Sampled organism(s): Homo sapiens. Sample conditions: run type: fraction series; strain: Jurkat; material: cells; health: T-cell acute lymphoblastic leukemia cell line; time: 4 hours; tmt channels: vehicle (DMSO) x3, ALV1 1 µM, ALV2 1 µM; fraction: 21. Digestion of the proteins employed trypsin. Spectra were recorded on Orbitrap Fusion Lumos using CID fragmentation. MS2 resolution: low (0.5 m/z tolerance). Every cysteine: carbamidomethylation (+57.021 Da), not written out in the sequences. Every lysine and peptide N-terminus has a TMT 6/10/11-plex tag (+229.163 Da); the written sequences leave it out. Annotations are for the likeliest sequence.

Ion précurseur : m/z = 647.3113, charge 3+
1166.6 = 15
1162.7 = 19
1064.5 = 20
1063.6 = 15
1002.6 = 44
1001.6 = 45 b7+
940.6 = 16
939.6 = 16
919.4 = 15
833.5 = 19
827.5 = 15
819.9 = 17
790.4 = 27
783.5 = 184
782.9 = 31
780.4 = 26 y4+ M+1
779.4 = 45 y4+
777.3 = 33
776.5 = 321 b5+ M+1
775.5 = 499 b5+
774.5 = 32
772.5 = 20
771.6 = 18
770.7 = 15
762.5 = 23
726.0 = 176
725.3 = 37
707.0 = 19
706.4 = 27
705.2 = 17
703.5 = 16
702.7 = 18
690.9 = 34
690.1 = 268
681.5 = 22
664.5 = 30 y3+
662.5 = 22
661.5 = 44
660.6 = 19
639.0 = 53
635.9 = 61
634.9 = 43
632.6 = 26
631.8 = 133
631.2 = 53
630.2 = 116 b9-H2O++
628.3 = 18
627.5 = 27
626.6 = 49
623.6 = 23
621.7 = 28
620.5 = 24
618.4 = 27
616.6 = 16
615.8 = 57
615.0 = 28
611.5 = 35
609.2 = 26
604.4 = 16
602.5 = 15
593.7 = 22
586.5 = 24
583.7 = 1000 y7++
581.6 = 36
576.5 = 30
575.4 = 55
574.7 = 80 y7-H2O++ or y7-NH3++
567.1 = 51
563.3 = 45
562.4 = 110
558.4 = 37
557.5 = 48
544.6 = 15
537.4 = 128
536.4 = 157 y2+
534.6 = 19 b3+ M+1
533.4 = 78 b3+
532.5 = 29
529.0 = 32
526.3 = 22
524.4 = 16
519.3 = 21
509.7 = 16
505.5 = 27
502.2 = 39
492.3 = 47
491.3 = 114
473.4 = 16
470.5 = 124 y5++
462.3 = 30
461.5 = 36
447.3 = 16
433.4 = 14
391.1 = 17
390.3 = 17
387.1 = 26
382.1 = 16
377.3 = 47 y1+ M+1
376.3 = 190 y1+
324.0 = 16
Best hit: SSELEPECDQCK (0.99)
Calculated mass: 1938.9069 Da; Bond coverage: 7 of 11; Species: Homo sapiens; Order not shown by the fragments: S1-E3, L4-E5, P6-E7